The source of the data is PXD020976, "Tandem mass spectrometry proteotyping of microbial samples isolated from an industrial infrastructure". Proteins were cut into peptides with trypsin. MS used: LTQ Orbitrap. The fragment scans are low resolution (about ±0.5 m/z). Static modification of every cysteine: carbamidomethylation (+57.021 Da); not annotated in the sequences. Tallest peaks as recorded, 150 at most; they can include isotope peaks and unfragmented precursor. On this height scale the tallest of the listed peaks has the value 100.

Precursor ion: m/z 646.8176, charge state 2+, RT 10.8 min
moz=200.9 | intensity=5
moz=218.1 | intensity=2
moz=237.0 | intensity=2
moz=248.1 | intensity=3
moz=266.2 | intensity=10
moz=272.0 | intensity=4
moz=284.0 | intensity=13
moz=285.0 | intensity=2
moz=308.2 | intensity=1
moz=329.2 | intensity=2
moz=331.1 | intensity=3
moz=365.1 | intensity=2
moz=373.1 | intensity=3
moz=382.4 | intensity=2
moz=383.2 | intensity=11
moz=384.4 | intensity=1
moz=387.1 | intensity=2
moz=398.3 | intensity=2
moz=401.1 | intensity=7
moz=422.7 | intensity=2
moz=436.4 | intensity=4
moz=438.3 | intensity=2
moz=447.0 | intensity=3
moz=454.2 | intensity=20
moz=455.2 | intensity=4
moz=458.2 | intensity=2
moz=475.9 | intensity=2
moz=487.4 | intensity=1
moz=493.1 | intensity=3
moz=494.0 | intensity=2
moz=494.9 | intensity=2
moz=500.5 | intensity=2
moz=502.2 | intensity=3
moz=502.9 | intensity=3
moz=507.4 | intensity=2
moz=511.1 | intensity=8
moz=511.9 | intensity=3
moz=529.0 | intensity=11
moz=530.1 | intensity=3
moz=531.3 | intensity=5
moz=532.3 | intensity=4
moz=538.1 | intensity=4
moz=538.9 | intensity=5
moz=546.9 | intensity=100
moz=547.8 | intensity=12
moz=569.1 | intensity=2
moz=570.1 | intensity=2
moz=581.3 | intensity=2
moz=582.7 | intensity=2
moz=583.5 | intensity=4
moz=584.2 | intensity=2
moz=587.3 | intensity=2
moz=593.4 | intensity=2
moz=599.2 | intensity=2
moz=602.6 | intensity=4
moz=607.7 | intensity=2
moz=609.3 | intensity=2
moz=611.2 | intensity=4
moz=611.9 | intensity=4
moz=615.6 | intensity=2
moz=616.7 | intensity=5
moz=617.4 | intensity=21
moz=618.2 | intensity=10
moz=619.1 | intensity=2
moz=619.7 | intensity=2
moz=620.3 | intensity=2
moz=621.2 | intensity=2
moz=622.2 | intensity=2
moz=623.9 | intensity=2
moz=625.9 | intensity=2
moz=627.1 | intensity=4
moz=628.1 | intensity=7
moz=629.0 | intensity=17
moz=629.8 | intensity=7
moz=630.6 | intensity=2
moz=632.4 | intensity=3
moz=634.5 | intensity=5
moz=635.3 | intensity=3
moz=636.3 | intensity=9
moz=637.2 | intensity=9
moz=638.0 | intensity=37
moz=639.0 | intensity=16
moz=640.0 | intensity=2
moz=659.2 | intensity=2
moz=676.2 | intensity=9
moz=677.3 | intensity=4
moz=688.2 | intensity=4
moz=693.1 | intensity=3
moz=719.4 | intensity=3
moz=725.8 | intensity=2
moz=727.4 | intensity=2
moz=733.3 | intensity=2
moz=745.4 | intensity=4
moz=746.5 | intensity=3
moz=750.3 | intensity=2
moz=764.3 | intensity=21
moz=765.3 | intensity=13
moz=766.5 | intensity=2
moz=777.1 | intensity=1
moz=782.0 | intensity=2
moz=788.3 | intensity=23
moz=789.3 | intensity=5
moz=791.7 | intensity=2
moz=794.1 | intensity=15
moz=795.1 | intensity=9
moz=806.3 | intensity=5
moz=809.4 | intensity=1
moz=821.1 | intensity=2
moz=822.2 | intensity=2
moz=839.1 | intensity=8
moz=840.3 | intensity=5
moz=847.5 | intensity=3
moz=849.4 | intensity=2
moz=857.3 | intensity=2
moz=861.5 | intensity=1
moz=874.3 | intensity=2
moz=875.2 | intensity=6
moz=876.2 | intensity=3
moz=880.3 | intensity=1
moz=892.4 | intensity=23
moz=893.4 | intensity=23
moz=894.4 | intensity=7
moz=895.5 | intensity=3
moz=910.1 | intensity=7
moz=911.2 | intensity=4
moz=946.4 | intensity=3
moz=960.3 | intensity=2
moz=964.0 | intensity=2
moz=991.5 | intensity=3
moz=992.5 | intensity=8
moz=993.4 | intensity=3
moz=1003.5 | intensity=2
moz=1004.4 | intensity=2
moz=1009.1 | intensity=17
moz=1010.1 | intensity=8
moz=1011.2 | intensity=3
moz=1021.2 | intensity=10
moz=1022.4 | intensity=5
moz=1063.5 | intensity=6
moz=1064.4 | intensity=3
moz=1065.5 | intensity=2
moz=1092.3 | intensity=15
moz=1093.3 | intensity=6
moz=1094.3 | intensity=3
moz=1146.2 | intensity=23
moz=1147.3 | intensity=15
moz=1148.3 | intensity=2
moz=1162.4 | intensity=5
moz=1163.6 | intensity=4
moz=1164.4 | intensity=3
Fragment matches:
  284.0 y2 +HK
  383.2 y3 +V
  454.2 y4 +A
  617.4 y5 +Y
  764.3 y6 +F
  892.4 y7 +Q
  1021.2 y8 +E
  1092.3 y9 +A
  546.9 y9 2+
  200.9 b2 +AE
  272.0 b3 +A
  401.1 b4 +E
  529.0 b5 +Q
  676.2 b6 +F
  839.1 b7 +Y
  910.1 b8 +A
  1009.1 b9 +V
  1146.2 b10 +H
  266.2 y2-H2O
  1003.5 y8-H2O
  659.2 b6-NH3
  893.4 b8-NH3
  373.1 a4
  511.1 b5-H2O or y8 2+
  638.0 p-H2O 2+
  384.4 y3 13C
  455.2 y4 13C
  530.1 b5 13C
  618.2 y5 13C
  677.3 b6 13C
  765.3 y6 13C
  840.3 b7 13C
  894.4 b8-NH3 13C
  911.2 b8 13C
  1010.1 b9 13C
  1022.4 y8 13C
  1093.3 y9 13C
  1147.3 b10 13C
First choice: AEAEQFYAVHK (prob. 0.99)
Molecular formula: C59H85N15O18 | Precursor error: +0.7 ppm | Matched intensity: 56% | Bonds covered: 9 of 10 | Source protein: Nucleoside diphosphate kinase (ndk, B2U9U5) | Neutral mass: 1291.621 Da | Order taken from the database: A1-E2